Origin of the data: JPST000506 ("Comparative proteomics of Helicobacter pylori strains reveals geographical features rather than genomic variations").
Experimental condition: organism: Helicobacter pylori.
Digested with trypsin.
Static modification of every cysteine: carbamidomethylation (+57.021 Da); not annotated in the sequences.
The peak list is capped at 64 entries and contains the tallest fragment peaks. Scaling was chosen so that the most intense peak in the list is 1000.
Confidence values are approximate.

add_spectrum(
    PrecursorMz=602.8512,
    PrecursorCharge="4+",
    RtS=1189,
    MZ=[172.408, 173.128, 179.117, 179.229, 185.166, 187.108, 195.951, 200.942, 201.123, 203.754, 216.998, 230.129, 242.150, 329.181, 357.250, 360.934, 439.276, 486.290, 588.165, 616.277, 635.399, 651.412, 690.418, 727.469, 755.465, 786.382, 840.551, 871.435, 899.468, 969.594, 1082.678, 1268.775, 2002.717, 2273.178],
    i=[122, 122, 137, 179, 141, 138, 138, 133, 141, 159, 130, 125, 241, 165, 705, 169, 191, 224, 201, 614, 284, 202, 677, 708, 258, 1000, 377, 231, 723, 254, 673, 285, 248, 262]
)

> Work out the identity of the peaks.
y3 357.25 | y4 486.29 | y6 727.47 | y7 840.55 | y8 969.59 | y9 1082.68 | y11 1268.78 | y13++ 755.47 | b5 616.28 | b7 786.38 | b8 899.47 | internal SV 187.11 | internal IQ 242.15 | internal IQS 329.18

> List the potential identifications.
M(+15.99)KPQDIGIIQSVLEIIKEPIK (99%)

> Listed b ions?
b5, b7 and b8.

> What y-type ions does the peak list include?
y3, y4, y6, y7, y8, y9, y11 and y13.

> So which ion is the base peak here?
Ion: b7. m/z: 786.382. Corresponds to the first 7 residues (MKPQDIG), charge 1+.

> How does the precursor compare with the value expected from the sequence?
Expected m/z 602.8513; deviation -0.1 ppm.